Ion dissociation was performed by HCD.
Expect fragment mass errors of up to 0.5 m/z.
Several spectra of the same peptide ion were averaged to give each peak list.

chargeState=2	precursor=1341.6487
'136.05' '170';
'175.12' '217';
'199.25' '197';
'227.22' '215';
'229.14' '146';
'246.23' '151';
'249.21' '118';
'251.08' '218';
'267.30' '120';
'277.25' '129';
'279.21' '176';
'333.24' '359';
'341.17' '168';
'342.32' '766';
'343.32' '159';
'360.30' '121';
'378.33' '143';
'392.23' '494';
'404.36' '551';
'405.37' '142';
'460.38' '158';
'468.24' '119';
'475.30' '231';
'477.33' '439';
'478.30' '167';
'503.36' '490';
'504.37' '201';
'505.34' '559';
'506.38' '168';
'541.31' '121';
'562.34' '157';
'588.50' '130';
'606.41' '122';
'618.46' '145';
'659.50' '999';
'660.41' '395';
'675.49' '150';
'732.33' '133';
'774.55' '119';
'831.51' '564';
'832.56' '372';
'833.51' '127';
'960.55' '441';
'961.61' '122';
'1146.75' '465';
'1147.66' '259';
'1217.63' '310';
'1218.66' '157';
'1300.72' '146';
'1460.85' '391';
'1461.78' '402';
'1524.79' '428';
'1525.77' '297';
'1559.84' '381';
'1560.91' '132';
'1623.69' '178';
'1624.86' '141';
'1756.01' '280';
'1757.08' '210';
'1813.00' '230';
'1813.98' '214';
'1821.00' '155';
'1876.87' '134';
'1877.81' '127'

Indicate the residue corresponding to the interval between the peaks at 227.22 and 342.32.
That is a gap of 115.10, so it matches aspartate (D) (residue mass 115.03).

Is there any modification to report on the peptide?
Yes. Mods: carbamidomethylation on C12 and oxidation on M13.

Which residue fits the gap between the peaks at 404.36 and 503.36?
Observed 99.00, residue mass 99.07, matched to valine (V).

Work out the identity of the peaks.
y7 = 659.50 | b3 = 342.32 | y9 = 831.51 | b4 = 505.34 | y4 = 404.36 | y5 = 503.36 | y11 = 1146.75 | y10 or b9 = 960.55 | a4 = 477.33 | y14 = 1524.79 | y7 iso1 = 660.41 | y9 iso1 = 832.56 | y3 = 333.24 | y12 = 1217.63 | y14 iso1 = 1525.77 | y11 iso1 = 1147.66 | y1 = 175.12 | b2 = 227.22 | y5 iso1 = 504.37 | a2 = 199.25 | y15 = 1623.69 | immonium Y = 136.05 | b4 iso1 = 506.38 | y12 iso1 = 1218.66 | y2 = 246.23 | b12-H2O = 1300.72 | y2-NH3 = 229.14 | b5 = 618.46 | y4 iso1 = 405.37 | y15 iso1 = 1624.86 | y18 = 1876.87 | y18 iso1 = 1877.81 | y8 = 774.55

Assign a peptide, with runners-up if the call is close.
1) LIDYITSGPVVC(+57.02)M(+15.99)AWEGDGVVASAR - confident

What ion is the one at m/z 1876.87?
You are looking at y18 at m/z 1876.87, which corresponds to the last 18 residues (GPVVCMAWEGDGVVASAR), charge 1+.

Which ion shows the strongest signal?
m/z 659.50 is labelled y7, which refers to the last 7 residues (GVVASAR), charge 1+.

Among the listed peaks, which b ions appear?
b2, b3, b4 and b5.

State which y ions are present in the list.
y1, y2, y3, y4, y5, y7, y8, y9, y11, y12, y14, y15 and y18.